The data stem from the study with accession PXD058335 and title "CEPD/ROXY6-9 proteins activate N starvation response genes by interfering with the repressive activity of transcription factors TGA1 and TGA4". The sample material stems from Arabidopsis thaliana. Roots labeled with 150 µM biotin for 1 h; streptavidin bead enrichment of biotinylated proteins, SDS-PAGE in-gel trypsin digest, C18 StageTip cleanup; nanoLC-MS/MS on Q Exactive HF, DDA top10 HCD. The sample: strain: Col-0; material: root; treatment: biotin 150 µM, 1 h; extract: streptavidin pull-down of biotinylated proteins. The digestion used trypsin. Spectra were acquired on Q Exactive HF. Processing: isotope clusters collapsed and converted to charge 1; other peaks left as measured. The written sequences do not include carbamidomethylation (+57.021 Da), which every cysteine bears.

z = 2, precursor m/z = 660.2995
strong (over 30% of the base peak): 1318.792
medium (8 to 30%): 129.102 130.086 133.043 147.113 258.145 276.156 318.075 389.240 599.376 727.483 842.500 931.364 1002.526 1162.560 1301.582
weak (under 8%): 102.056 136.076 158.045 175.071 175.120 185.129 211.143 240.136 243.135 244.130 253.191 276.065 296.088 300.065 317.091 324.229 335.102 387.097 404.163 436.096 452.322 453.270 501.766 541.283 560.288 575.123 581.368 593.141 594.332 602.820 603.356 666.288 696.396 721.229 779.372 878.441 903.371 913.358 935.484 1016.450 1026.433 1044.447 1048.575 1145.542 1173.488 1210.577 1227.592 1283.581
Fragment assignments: y1+ at 147.113, y2+ at 276.156, y3+ at 389.240, y5+ at 599.376, y7+ at 842.500, y8+ at 1002.526, y8++ at 501.766, y9+ at 1162.560, b1+ at 158.045, b2+ at 318.075, b5+ at 721.229, b7+ at 931.364, b8+ at 1044.447, b9+ at 1173.488, y1-H2O+ at 129.102, y1-NH3+ at 130.086, y2-H2O+ at 258.145, y5-H2O+ at 581.368, y9-NH3+ at 1145.542, b2-H2O+ at 300.065, b4-H2O+ at 575.123, b7-H2O+ at 913.358, b8-H2O+ at 1026.433, a7+ at 903.371, a8+ at 1016.450, internal PL at 211.143, internal LE at 243.135, internal DK at 244.130, internal CD at 276.065, internal PLL at 324.229, internal CDK at 404.163, internal CCD at 436.096, internal KPLL at 452.322, internal PLLE at 453.270, imm E at 102.056, imm C(cam) at 133.043
Rank 1: (+27.99)-ECCDKPLLEK, fairly confident
PTMs: formylation on the N-terminus
Elemental formula: C54H90N14O20S2
Intensity explained: 53%
Bonds covered: 7 of 9
Order not fixed by the main ion series: D4-K5, P6-L7